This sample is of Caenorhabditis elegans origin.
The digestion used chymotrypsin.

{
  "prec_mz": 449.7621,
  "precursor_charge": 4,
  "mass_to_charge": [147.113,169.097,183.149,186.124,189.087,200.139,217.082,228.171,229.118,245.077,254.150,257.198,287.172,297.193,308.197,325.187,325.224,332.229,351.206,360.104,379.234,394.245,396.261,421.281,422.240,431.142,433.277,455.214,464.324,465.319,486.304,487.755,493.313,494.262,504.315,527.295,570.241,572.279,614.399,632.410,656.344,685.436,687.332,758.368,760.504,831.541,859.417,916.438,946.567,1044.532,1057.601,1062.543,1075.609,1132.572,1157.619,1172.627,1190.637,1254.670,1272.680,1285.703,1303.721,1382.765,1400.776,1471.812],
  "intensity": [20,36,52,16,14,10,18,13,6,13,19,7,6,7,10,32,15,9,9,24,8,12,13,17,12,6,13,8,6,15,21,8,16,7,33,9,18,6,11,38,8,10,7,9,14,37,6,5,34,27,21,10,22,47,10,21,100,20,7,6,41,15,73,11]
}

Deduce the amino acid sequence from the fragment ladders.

The precursor appears at m/z 449.7621 with charge 4+; its neutral mass is 1795.019 Da.

y ions: C-terminus first, starting mass water plus a proton (19.018):
y1 147.113: +128.095 = K
y3 332.229: +185.116 = a gap (could be G + K, in either order)
y4 433.277: +101.048 = T
y5 504.315: +71.038 = A
y6 632.410: +128.095 = K
y7 760.504: +128.094 = K
y8 831.541: +71.037 = A
y9 946.567: +115.026 = D
y10 1075.609: +129.042 = E
y11 1190.637: +115.028 = D
y12 1303.721: +113.084 = L/I
y13 1400.776: +97.055 = P
y14 1471.812: +71.036 = A
Subtract the last y ion from the whole peptide (MH+): 324.21 = a gap, not read here

From a start of one proton (1.007), the b ions read from the N-terminal end:
b2 228.171: +227.164 = a gap (could be K + V, in either order)
b3 325.224: +97.053 = P
b4 396.261: +71.037 = A
b5 493.313: +97.052 = P

From these steps alone: <gap 227.164>PAPLDEDAKKAT<gap 185.116>K. L stands for leucine or isoleucine, which have the same mass.

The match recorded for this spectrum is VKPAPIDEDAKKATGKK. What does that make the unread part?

VK weighs 227.163, for the gap of 227.164.
GK weighs 185.116, for the gap of 185.116.
The peptide's calculated mass is 1795.020 Da.

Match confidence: firm, 99%
Fragment annotation: 147.113 is y1, 169.097 is internal PA, 186.124 is internal GK, 200.139 is internal AK, 217.082 is internal DE-CO, 228.171 is b2, 229.118 is internal ID, 245.077 is internal DE, 257.198 is y2-H2O, 287.172 is internal TGK, 297.193 is internal KPA, 308.197 is b3-NH3, 325.224 is b3, 332.229 is y3, 360.104 is internal DED, 379.234 is b4-NH3, 394.245 is internal KPAP, 396.261 is b4, 431.142 is internal DEDA, 433.277 is y4, 455.214 is internal PIDE, 465.319 is a5, 486.304 is y5-H2O, 493.313 is b5, 494.262 is internal PAPID, 504.315 is y5, 570.241 is internal PIDED, 614.399 is y6-H2O, 632.410 is y6, 760.504 is y7, 831.541 is y8, 946.567 is y9, 1057.601 is y10-H2O, 1075.609 is y10, 1172.627 is y11-H2O, 1190.637 is y11, 1285.703 is y12-H2O, 1303.721 is y12, 1382.765 is y13-H2O, 1400.776 is y13, 1471.812 is y14